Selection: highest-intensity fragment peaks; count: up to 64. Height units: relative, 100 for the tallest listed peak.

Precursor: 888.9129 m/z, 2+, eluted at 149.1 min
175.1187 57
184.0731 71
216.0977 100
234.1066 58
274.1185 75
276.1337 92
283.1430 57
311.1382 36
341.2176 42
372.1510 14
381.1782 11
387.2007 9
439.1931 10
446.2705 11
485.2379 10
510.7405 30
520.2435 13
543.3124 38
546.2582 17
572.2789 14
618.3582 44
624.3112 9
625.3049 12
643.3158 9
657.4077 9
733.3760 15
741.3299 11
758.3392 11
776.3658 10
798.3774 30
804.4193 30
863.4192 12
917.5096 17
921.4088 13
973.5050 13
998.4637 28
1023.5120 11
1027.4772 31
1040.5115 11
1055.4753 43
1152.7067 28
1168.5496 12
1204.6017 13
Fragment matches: [(234.1066, "y2 +QS"), (381.1782, "y3 +F"), (274.1185, "b2 +SW"), (387.2007, "b3 +L"), (572.2789, "b5 +NA"), (643.3158, "b6 +A"), (758.3392, "b7 +D"), (921.4088, "b8 +Y"), (216.0977, "y2-H2O"), (625.3049, "b6-H2O"), (741.3299, "b7-NH3"), (372.1510, "internal-NAAD"), (439.1931, "internal-YFQ")]
Call: SWLNAADYVAAAYFQS (prob. 0.99)
Formula: C83H113N19O25; Calculated mass: 1775.8155 Da; Matched intensity: 29%; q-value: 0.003; Species: Salmo salar; Observed mass: 1775.811 Da

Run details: Origin (species): Salmo salar. Conditions of this sample: material: blood plasma. Peptides were produced with trypsin as the protease. Spectra from Q Exactive.